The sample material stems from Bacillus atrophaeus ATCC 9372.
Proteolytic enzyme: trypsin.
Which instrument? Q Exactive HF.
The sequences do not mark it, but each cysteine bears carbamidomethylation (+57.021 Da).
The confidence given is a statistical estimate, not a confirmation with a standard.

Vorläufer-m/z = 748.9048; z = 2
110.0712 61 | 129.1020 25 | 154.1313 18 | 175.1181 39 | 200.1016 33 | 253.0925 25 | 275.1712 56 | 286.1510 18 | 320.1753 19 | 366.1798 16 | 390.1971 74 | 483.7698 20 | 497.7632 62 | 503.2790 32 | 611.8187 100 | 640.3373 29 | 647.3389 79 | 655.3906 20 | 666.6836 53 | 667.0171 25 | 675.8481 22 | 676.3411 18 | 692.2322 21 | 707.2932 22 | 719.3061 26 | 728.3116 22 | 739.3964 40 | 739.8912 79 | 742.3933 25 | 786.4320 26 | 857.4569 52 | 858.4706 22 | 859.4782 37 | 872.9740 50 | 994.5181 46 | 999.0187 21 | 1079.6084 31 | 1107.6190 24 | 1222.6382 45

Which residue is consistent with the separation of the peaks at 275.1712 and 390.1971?
Delta = 115.0259; match: aspartate (D) (residue mass 115.0269).

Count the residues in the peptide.
It contains 14 residues.

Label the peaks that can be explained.
ion	m/z
y3	275.17
y4	390.20
y5	503.28
y6	640.34
b6	655.39
b7	786.43
b8	857.46
b9	994.52
b9²⁺	497.76
b10	1107.62
b11	1222.64
b11²⁺	611.82
b12²⁺	647.34
b13²⁺	675.85
y1-H2O	129.10
a10	1079.61
precursor-H2O²⁺	739.89
Imm-H	110.07

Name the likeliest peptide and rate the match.
TRNIGIMAHIDAGK [almost certain]

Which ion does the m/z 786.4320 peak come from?
The identity of the m/z 786.4320 peak is b7: the first 7 residues (TRNIGIM), charge 1+.